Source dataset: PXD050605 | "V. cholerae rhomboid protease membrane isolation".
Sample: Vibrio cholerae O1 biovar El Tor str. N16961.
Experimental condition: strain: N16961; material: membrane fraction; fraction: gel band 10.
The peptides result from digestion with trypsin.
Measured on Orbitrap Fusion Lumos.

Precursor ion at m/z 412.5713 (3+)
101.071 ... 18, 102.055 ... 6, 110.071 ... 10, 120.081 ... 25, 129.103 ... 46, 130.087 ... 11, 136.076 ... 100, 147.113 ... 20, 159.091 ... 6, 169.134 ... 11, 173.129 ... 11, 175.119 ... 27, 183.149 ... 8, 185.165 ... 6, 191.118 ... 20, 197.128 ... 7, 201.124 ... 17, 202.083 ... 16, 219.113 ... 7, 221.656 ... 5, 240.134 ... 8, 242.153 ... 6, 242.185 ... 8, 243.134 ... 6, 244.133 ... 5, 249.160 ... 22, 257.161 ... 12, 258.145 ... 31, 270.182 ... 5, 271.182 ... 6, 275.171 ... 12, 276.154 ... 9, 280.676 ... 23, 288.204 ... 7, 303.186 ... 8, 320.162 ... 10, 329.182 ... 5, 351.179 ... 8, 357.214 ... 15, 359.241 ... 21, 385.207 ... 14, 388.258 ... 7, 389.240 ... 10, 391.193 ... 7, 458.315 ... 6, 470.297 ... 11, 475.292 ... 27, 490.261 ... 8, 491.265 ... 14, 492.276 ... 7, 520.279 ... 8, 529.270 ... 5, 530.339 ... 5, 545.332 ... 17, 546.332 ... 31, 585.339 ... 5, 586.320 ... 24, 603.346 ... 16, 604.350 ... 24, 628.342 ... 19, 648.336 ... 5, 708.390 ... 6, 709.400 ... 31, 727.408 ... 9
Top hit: LKDIYQSLQK - 99%
Theoretical neutral mass: 1234.6921 Da
Backbone bonds with an ion: 8 of 9
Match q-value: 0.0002
Source protein: 2-oxoglutarate dehydrogenase E1 component (VC_2087, Q9KQB3)
Position in protein: 154-163
Taxon: Vibrio cholerae
Precursor neutral mass: 1234.692 Da
Fragment assignments: imm(Q) = 101.07, y1-H2O = 129.10, y1-NH3 = 130.09, imm(Y) = 136.08, y1 = 147.11, b2 = 242.19, y2-H2O = 257.16, y2-NH3 = 258.15, y2 = 275.17, internal-QSL = 329.18, b3 = 357.21, y3 = 388.26, b4 = 470.30, y4 = 475.29, internal-KDIY = 520.28, y5-H2O = 585.34, y5-NH3 = 586.32, y5 = 603.35
Probable co-eluting peptide: IYGVLEK [z=2] - y2 = 276.15, y3 = 389.24, y5 = 545.33, b5 = 546.33, y6 = 708.39